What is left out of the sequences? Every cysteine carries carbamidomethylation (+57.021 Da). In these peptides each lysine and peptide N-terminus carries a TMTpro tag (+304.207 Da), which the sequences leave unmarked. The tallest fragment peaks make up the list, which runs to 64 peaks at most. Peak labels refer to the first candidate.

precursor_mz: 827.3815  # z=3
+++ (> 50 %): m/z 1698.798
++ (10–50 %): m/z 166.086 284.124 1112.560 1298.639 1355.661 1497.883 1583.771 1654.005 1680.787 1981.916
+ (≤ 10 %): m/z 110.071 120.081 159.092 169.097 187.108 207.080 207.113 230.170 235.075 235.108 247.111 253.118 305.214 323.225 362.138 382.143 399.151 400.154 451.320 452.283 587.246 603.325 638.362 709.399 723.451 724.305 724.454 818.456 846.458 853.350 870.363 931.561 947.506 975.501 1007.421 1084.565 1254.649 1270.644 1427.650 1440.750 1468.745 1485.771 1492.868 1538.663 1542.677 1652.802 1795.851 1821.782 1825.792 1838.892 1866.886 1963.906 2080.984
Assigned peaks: y1 +F = 166.086; y2 +S = 253.118; y3 +M(ox) = 400.154; b1 +F = 452.283; b2 +W = 638.362; b3 +A = 709.399; b4 +H = 846.458; b5 +E = 975.501; b6 +H = 1112.560; b7 +W = 1298.639; b8 +G = 1355.661; b9 +L = 1468.745; b10 +D = 1583.771; b11 +D = 1698.798; b12 +P = 1795.851; b13 +A = 1866.886; b14 +D = 1981.916; b15 +V = 2080.984; y2-H2O = 235.108; y3-H2O = 382.143; b11-H2O = 1680.787; b14-H2O = 1963.906; a5 = 947.506; a6 = 1084.565; a7 = 1270.644; a9 = 1440.750; a13 = 1838.892; int PA = 169.097; int M(ox)S-CO = 207.080; int M(ox)S = 235.075; int VM(ox) = 247.111; int DPA = 284.124; int DVM(ox) = 362.138; int DDPA = 399.151; imm(H) = 110.071; imm(F) = 120.081; imm(W) = 159.092; intact tag = 305.214
Call: FWAHEHWGLDDPADVM(ox)SF (prob. 99%)
Molecular formula: C109[13C]7H155N25[15N]2O32S
Calculated monoisotopic mass: 2479.1228 Da
Precursor mass error: -0.0 ppm
Bonds covered: 17 of 17
Source protein: 4-aminobutyrate aminotransferase, mitochondrial (Abat, P50554)

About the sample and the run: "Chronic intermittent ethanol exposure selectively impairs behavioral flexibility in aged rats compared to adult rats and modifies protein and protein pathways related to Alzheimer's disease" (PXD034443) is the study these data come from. Organism of origin: Rattus norvegicus. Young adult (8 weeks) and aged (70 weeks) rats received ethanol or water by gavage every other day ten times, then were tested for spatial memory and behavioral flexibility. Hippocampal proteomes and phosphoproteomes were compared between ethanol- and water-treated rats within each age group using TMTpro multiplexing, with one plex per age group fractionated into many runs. Sample details: material: hippocampus; time: young adult (8 weeks old at start); tmt mix: ethanol gavage and water gavage rats; fraction: 24. Proteolysis was carried out with trypsin. The instrument in this experiment was Q Exactive HF.